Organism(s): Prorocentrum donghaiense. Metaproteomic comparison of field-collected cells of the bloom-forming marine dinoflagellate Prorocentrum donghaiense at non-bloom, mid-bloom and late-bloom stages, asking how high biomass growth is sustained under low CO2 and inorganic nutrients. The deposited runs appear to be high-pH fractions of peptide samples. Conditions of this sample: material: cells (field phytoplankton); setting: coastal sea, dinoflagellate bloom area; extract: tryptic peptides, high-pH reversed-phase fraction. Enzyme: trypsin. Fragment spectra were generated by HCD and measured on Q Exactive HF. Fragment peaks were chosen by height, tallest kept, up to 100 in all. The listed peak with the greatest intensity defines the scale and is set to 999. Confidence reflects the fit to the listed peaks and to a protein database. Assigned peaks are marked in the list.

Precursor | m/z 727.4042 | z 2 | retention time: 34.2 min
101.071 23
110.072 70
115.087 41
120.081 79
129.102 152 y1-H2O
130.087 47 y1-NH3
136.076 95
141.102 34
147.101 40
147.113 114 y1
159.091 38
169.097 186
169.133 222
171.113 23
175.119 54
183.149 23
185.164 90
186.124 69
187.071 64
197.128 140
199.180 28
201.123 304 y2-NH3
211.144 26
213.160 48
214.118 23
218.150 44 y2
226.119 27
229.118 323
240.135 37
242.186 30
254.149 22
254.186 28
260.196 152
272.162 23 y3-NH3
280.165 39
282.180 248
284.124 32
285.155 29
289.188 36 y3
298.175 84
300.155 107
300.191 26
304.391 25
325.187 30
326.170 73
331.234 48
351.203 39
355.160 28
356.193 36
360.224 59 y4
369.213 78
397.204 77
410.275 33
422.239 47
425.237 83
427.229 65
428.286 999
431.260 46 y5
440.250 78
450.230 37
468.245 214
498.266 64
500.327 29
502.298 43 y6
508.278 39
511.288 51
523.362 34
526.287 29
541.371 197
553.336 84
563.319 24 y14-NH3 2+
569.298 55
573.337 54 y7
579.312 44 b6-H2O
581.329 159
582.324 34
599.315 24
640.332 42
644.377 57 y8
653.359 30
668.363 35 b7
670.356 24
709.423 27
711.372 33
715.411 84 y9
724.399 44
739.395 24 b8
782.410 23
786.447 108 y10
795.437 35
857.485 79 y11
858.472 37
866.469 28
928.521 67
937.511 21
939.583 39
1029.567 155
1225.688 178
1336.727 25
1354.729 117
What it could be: {"AE[Methyl]PVSVAAAAAAAAAAK": "medium"}